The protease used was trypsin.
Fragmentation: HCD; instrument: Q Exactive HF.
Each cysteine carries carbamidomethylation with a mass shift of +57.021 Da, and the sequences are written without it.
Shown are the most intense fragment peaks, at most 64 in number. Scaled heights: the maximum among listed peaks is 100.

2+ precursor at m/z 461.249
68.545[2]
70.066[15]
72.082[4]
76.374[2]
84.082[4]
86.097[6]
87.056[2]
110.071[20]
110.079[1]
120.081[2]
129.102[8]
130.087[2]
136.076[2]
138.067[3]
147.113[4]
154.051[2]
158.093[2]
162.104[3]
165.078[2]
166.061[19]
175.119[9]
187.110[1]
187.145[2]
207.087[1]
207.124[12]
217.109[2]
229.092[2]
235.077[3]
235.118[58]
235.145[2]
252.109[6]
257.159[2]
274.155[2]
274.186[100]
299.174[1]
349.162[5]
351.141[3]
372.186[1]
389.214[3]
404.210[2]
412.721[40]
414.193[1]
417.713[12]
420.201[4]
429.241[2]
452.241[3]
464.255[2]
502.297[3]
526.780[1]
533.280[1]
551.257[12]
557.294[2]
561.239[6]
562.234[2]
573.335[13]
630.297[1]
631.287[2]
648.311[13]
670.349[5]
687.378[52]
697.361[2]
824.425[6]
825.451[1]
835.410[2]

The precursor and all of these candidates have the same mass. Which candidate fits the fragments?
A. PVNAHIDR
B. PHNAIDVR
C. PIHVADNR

Best fit: B

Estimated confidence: 99%
Peak labels: imm(P) 70.066 | imm(V) 72.082 | imm(L/I) 86.097 | imm(N) 87.056 | imm(H) 110.071 | y1-NH3 158.093 | y1 175.119 | a2 207.124 | b2-H2O 217.109 | b2 235.118 | internal-HN 252.109 | y2-NH3 257.159 | y2 274.186 | internal-NAI 299.174 | b3 349.162 | y3-NH3 372.186 | y3 389.214 | y7-NH3++ 404.210 | y7++ 412.721 | b4 420.201 | precursor-H2O++ 452.241 | y4 502.297 | b5 533.280 | y5 573.335 | b6-H2O 630.297 | b6-NH3 631.287 | b6 648.311 | y6-NH3 670.349 | y6 687.378